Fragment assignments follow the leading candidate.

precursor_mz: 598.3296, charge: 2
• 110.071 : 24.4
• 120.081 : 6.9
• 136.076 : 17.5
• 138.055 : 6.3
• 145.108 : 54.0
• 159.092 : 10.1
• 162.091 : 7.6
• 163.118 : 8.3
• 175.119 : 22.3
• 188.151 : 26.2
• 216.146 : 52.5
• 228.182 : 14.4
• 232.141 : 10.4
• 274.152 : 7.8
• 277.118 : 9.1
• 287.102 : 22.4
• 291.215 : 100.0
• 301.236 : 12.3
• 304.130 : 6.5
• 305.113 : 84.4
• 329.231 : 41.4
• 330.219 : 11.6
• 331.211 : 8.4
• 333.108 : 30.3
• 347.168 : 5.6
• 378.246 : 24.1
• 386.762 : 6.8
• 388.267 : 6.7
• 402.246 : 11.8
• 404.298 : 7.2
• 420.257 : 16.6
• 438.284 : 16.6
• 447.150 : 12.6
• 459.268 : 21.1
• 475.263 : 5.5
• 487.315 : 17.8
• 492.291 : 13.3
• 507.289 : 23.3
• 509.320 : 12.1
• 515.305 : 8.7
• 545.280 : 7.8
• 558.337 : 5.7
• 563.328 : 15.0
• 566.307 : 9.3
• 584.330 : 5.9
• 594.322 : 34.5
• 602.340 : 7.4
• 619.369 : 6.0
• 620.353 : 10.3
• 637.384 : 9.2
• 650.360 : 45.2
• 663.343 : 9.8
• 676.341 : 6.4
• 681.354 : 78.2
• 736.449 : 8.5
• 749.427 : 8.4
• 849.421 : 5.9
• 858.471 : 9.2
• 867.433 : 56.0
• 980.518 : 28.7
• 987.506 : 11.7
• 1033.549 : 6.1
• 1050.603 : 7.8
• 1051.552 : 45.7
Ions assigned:
ion	m/z
whole tag	145.108
imm(W)	159.092
a1	188.151
b1	216.146
y1	291.215
a2	301.236
b2	329.231
y2-H2O	402.246
y2	420.257
a3	487.315
y3	507.289
b3	515.305
b4-H2O	584.330
y4	594.322
b4	602.340
y5-H2O	663.343
y5	681.354
y6-H2O	849.421
y6	867.433
y7	980.518
Rank 1: [iTRAQ4plex]-ALWSSSEK[iTRAQ4plex]
Est. probability: 0.99
PTMs: an iTRAQ 4-plex tag on the N-terminus and an iTRAQ 4-plex tag on K8
Monoisotopic mass: 1194.6488 Da
Share of listed intensity explained: 48%
Cleavages seen: 7 of 7
Taxon: Mus musculus

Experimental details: Sample source (organism): Mus musculus. Experimental condition: material: sperm; itraq mix: Cmtm4 knockout and wild type. Digestion protease: trypsin. Instrument of acquisition: Q Exactive.